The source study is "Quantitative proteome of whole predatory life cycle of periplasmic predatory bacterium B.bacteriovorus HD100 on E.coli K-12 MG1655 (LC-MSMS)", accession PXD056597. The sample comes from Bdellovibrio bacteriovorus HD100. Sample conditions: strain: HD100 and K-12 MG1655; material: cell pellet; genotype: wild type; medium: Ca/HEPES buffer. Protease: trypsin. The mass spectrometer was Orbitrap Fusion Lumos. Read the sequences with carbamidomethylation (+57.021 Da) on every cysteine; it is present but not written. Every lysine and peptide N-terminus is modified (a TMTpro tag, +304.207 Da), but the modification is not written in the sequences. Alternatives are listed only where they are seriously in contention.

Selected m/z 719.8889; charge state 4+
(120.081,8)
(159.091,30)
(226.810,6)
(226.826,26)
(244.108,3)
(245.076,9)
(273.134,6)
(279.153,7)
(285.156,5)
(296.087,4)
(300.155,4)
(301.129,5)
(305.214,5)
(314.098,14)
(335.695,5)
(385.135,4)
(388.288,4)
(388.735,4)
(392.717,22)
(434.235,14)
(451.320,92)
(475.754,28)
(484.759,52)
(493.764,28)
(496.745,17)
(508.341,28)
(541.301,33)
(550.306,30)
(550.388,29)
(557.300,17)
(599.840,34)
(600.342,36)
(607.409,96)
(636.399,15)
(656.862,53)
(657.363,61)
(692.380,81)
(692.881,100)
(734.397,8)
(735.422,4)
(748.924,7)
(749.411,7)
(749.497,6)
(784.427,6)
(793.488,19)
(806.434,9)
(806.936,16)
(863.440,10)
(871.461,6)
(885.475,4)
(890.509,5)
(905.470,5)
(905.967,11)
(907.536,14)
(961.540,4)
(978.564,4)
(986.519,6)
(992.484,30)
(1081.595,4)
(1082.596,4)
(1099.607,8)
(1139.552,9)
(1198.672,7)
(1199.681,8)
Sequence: DHINTTIVNAIDESAANWGVK
ID confidence: 99%
Also possible: none
Theoretical neutral mass: 2875.5325 Da | Precursor mass error: -2.1 ppm | Cleavages seen: 17 of 20 | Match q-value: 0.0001 | Observed mass: 2875.526 Da | Order taken from the database: D1-H2, E13-A15
Marked peaks:
451.320,y_1
550.388,y_2
607.409,y_3
793.488,y_4
907.536,y_5
978.564,y_6
557.300,b_2
279.153,b_2^2
335.695,b_3^2
784.427,b_4
392.717,b_4^2
885.475,b_5
986.519,b_6
493.764,b_6^2
1099.607,b_7
550.306,b_7^2
1198.672,b_8
599.840,b_8^2
656.862,b_9^2
692.380,b_10^2
748.924,b_11^2
806.434,b_12^2
388.735,y_4-NH3^2
890.509,y_5-NH3
961.540,y_6-NH3
434.235,b_5-H2O^2
484.759,b_6-H2O^2
1081.595,b_7-H2O
541.301,b_7-H2O^2
905.470,b_14-H2O^2
905.967,b_14-NH3^2
244.108,WG internal
245.076,DE internal
273.134,NW-CO internal
285.156,VNA internal
300.155,AID internal
301.129,NW internal
159.091,Imm-W
305.214,whole tag
600.342,b_8^2 isotope
657.363,b_9^2 isotope
692.881,b_10^2 isotope
806.936,b_12^2 isotope
1082.596,b_7-H2O isotope
1199.681,b_8 isotope
Probable co-eluting peptide: GVDASEEFLSALQGK, 3+, precursor 720.40. Ions: y_2 508.341, y_3 636.399, b_5 734.397, b_6 863.440, b_7 992.484, b_8 1139.552